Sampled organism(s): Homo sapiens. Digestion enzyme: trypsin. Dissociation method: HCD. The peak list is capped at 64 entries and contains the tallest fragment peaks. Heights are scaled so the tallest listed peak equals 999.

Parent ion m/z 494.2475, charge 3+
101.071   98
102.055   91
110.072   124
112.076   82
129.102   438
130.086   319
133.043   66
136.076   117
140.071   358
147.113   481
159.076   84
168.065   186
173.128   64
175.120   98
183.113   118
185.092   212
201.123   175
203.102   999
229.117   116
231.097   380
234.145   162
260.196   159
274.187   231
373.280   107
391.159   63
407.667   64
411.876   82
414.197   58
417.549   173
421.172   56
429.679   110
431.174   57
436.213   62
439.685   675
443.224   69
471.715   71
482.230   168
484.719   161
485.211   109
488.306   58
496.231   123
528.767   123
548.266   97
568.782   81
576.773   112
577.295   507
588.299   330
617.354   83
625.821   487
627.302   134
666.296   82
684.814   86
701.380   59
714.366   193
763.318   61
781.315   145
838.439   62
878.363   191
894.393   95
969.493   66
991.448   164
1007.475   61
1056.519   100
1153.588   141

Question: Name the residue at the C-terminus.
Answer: Lysine, i.e. K.

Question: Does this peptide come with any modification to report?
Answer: No, nothing to report.

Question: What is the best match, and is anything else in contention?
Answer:
1) TEPPSTNHEDILK (confidence 0.99)

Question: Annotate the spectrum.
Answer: {"y1": 147.113, "y2": 260.196, "y3": 373.280, "y4": 488.306, "y5": 617.354, "y8": 969.493, "y9(2+)": 528.767, "y10": 1153.588, "y10(2+)": 577.295, "y11(2+)": 625.821, "y11(3+)": 417.549, "b2": 231.097, "y1-18": 129.102, "y1-17": 130.086, "y10-17(2+)": 568.782, "a2": 203.102, "immonium E": 102.055, "immonium H": 110.072}